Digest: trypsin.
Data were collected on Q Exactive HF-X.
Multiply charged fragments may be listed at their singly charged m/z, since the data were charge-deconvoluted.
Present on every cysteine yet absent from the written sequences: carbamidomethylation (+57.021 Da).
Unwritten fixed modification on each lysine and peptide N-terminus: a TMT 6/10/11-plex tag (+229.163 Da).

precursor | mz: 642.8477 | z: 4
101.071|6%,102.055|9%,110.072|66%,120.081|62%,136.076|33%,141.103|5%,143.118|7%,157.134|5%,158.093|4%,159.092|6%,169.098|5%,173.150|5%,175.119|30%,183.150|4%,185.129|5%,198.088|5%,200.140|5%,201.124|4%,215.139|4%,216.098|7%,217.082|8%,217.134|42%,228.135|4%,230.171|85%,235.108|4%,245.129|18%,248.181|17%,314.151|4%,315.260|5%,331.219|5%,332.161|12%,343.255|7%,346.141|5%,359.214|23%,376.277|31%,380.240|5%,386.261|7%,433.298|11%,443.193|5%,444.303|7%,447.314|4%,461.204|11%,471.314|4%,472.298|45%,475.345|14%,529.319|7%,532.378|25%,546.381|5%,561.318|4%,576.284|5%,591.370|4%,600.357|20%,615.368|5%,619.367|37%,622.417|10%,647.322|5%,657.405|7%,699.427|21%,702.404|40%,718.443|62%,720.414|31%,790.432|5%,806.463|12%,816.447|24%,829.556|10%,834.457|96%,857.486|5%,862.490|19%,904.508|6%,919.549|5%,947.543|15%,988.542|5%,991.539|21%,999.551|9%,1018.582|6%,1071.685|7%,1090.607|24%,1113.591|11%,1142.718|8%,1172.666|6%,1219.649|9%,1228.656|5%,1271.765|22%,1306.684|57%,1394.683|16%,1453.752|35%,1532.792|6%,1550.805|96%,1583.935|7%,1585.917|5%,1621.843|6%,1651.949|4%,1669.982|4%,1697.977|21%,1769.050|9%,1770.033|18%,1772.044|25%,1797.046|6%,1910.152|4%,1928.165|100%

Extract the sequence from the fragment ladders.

At charge 4+, a precursor m/z of 642.8477 gives a neutral mass of 2567.362 Da.

Stepping through the y ions from the C-terminus, beginning from water plus a proton (19.018):
y1 175.119: +156.101 = R
y2 532.378: +357.259 = K(+229.16)
y? 718.443: +186.065 = a gap that fits W, or A + D, or E + G (order open)
y? 904.508: +186.065 = a gap that fits W, or A + D, or E + G (order open)
y? 991.539: +87.031 = S
y? 1090.607: +99.068 = V
y? 1219.649: +129.042 = E
y? 1306.684: +87.035 = S
y? 1453.752: +147.068 = F
y? 1550.805: +97.053 = P
y? 1621.843: +71.038 = A
Between the last y ion and the whole peptide (MH+): 946.53 = a stretch of undetermined residues

From the N-terminus, the b series, with one proton (1.007) as its origin:
b1 359.214: +358.207 = E with the terminal +229.16
b2 472.298: +113.084 = L/I
b3 619.367: +147.069 = F
b4 720.414: +101.047 = T
b5 834.457: +114.043 = N
b6 947.543: +113.086 = L/I
b7 1018.582: +71.039 = A

Reading, N- to C-terminus: ELFTNLAPFSEVS<gap 186.065><gap 186.065>KR (unresolved stretches are given as masses). I and L are not distinguished.

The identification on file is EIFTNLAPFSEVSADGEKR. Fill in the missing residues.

186.065 Da is AD, whose residues add up to 186.064.
186.065 Da is GE, whose residues add up to 186.064.
Peptide mass: 2567.364 Da (calculated).

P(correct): 0.99
Fragment assignments: 1550.805 = y12, 834.457 = b5, 230.171 = whole tag, 718.443 = y4, 120.081 = imm(F), 1306.684 = y10, 472.298 = b2, 217.134 = int. PF-CO, 702.404 = b4-H2O, 619.367 = b3, 1453.752 = y11, 720.414 = b4, 175.119 = y1, 532.378 = y2, 1090.607 = y8, 816.447 = b5-H2O, 359.214 = b1, 991.539 = y7, 245.129 = int. PF, 947.543 = b6, 332.161 = int. PFS, 806.463 = a5, 461.204 = int. PFSE, 1219.649 = y9, 102.055 = imm(E), 217.082 = int. SE, 216.098 = int. TN, 444.303 = a2, 1532.792 = y12-H2O, 1018.582 = b7, 904.508 = y6, 1621.843 = y13, 141.103 = int. AP-CO, 200.140 = int. NL-CO, 919.549 = a6, 157.134 = int. LA-CO, 198.088 = int. TN-H2O, 185.129 = int. LA, 169.098 = int. AP, 591.370 = a3, 314.151 = int. PFS-H2O, 228.135 = int. NL, 235.108 = int. FS, 158.093 = y1-NH3